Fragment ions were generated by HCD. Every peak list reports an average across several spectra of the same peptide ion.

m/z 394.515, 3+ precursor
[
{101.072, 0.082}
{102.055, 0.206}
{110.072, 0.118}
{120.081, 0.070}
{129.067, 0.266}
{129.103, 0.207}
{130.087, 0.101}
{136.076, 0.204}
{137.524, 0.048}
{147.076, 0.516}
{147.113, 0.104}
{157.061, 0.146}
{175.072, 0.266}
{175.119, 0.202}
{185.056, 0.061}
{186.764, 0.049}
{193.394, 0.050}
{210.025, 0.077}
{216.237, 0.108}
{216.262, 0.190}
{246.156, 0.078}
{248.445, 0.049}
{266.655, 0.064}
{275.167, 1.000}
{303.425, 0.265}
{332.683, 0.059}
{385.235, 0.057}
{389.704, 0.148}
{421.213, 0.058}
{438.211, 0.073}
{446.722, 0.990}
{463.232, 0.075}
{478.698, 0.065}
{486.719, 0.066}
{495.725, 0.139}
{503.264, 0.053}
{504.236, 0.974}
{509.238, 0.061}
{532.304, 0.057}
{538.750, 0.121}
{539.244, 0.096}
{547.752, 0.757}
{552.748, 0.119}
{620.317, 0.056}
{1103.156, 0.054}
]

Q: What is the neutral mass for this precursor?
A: That works out to 1180.523 Da: (m/z − 1.00728) × 3.

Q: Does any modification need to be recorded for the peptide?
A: No.

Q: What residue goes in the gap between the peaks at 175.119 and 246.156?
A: With a residue mass of 71.037, alanine (A) matches the gap of 71.037.

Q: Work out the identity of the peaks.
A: y1 = 175.119, y2 = 246.156, y4^2 = 275.167, y5^2 = 332.683, y6^2 = 389.704, y7^2 = 446.722, y8^2 = 504.236, y9^2 = 547.752, b2 = 175.072, y3-NH3 = 385.235, y4-NH3 = 532.304, y4-NH3^2 = 266.655, y7-NH3^2 = 438.211, y8-NH3^2 = 495.725, y9-H2O^2 = 538.750, y9-NH3^2 = 539.244, b2-H2O = 157.061, a2 = 147.076, imm(F) = 120.081

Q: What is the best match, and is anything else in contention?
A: SSDNNDFRAR
ID confidence: 0.99

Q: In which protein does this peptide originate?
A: Antigen 43 (flu, P39180), residues 854 to 863.

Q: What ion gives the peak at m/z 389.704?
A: Assignment for m/z 389.704: y6^2, i.e. the last 6 residues (NDFRAR), charge 2+.

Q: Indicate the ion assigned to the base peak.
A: The m/z 275.167 peak is y4^2, meaning the last 4 residues (FRAR), charge 2+.

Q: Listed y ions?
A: y1, y2, y4, y5, y6, y7, y8 and y9.